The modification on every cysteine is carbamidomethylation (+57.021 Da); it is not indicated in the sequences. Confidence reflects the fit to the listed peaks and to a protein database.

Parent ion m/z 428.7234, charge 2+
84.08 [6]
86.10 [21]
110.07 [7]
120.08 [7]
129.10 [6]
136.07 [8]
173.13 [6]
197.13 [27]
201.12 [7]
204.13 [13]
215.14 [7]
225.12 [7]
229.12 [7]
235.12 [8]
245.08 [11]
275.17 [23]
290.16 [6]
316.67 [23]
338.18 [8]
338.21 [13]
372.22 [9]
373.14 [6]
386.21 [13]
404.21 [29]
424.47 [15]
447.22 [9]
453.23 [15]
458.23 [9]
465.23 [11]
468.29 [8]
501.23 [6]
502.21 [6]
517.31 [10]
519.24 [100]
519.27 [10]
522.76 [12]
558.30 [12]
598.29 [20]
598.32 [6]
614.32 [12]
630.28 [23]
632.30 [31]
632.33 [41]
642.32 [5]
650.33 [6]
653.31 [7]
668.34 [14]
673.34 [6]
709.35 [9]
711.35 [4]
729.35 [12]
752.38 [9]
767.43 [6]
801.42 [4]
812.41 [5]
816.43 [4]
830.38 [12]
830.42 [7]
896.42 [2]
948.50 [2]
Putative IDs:
1) [Gln->pyro-Glu]-QILDEAGK | 0.99
Elemental formula: C37H61N9O14
Calculated monoisotopic mass: 855.4338 Da
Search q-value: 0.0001
Protein: Vinculin (VCL, P18206)
Protein positions: 301-308
Taxon: Homo sapiens
Fragment assignments:
* 204.13 = y2
* 275.17 = y3
* 404.21 = y4
* 519.24 = y5
* 632.33 = y6
* 316.67 = y6 2+
* 225.12 = b2
* 338.21 = b3
* 453.23 = b4
* 653.31 = b6
* 129.10 = y1-H2O
* 386.21 = y4-H2O
* 501.23 = y5-H2O
* 502.21 = y5-NH3
* 614.32 = y6-H2O
* 197.13 = a2
* 245.08 = internal-DE
* 373.14 = internal-DEAG
* 86.10 = imm. L/I

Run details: The sample comes from Homo sapiens. The protein sample was treated with trypsin for digestion. Measurements were performed with TripleTOF 5600 as the instrument.